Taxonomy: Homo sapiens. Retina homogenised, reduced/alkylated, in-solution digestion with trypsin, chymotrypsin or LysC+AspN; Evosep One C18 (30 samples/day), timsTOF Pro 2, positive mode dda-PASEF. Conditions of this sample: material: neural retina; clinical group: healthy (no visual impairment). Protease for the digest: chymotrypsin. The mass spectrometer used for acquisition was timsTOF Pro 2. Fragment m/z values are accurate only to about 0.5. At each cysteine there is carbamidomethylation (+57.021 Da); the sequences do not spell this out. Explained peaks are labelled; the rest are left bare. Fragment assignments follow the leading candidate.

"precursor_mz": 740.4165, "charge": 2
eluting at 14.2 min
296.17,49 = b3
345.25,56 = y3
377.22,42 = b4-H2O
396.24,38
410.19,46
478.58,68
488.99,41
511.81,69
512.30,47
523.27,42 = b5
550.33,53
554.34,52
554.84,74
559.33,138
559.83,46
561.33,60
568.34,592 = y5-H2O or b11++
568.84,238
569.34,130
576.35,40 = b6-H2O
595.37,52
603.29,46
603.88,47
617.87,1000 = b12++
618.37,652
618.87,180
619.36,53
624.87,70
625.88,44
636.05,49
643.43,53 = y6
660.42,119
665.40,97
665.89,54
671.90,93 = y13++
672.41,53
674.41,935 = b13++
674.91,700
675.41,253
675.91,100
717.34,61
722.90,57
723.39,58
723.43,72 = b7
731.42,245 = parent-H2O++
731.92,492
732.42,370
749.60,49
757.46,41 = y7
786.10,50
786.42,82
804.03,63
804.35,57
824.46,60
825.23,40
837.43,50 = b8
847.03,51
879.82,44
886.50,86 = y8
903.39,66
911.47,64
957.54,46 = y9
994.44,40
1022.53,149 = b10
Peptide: HGTVKAENGKLVIN
Estimated probability: 0.99
Next best: n/a
Modified residues: none; Formula: C64H110N20O20; Calculated monoisotopic mass: 1478.8205 Da; Error: -1.4 ppm; Bonds covered: 10 of 13; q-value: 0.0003; Protein: Glyceraldehyde-3-phosphate dehydrogenase (GAPDH, P04406); Taxon: Homo sapiens